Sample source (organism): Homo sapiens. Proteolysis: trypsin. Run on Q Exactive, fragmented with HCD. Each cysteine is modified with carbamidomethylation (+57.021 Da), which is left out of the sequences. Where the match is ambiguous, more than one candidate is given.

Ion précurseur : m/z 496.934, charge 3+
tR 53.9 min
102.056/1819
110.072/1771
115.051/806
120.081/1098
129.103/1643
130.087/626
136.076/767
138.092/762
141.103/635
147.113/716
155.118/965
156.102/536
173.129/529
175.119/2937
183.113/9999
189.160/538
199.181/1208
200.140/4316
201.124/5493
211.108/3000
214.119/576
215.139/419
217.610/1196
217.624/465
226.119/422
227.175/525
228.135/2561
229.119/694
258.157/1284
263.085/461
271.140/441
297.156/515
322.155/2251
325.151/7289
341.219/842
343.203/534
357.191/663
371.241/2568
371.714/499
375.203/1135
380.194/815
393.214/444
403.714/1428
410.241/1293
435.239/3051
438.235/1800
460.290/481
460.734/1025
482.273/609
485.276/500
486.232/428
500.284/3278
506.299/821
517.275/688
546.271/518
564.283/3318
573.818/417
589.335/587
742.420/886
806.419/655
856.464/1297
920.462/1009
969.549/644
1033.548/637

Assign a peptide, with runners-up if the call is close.
EVNLLNK[GG]EIM[Oxidation]R
Probability correct: 99%

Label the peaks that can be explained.
y1 = 175.119, y2 = 322.155, y3 = 435.239, y4 = 564.283, y5 = 806.419, y5++ = 403.714, y6 = 920.462, y6++ = 460.734, y7 = 1033.548, y7++ = 517.275, y8++ = 573.818, b2 = 229.119, y2-CH4SO = 258.157, y3-CH4SO = 371.241, y4-CH4SO = 500.284, y4-H2O = 546.271, y5-CH4SO = 742.420, y5-CH4SO++ = 371.714, y6-CH4SO = 856.464, y7-CH4SO = 969.549, y7-CH4SO++ = 485.276, b2-H2O = 211.108, b3-H2O = 325.151, b4-H2O = 438.235, a1 = 102.056, a2 = 201.124, int LL-CO = 199.181, int NL-CO = 200.140, int VN = 214.119, int LL = 227.175, int NL = 228.135, int NLL = 341.219, int NK[GG] = 357.191, int NK[GG]E = 486.232